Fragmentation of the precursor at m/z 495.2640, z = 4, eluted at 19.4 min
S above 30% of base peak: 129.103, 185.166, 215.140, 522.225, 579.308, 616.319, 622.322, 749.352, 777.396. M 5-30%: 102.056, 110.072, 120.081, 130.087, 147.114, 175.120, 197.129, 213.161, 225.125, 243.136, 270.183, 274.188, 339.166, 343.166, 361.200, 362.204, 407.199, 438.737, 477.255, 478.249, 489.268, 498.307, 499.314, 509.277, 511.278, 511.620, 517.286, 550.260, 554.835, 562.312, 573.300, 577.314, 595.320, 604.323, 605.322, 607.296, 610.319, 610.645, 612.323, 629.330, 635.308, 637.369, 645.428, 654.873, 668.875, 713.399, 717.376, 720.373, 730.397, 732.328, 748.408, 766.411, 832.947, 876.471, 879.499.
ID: LEADGRAKEELEKFGTGK
Conf.: 0.99
Other contenders: none
Formula: C85H140N24O30; Theoretical neutral mass: 1977.0167 Da; Intensity explained: 32%; Bond coverage: 10 of 17; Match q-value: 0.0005; Neutral mass: 1977.027 Da; Residues whose order the peaks leave open: G5-E10, G15-G17
Fragment ions:
102.056: immonium E
120.081: immonium F
129.103: y1-H2O
130.087: y1-NH3
147.114: y1
215.140: a2
225.125: b2-H2O
243.136: b2
362.204: y4
509.277: y5
517.286: y14+++
579.308: y16+++
622.322: y17+++
637.369: y6
748.408: y7-H2O
766.411: y7
832.947: y15++
879.499: y8
Probably mixed in: LVGLEM[+15.9949]VGR, charge 2, m/z 495.28; its peaks: y1 175.120, b2 213.161, b3 270.183, y4 478.249, y6 720.373, y7 777.396, y8 876.471

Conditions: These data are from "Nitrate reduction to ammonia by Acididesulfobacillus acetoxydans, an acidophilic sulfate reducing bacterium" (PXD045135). organism=Acididesulfobacillus acetoxydans. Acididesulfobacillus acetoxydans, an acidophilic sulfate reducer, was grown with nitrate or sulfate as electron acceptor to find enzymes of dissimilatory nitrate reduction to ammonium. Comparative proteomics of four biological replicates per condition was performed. Sample details: strain: DSM 29876; material: cells; medium: anoxic basal medium with glycerol and yeast extract; time: mid-exponential phase; treatment: sulfate as electron acceptor (20 mM sulfate). The digest was prepared with trypsin. Instrument: Orbitrap Exploris 480 (fragmentation by HCD).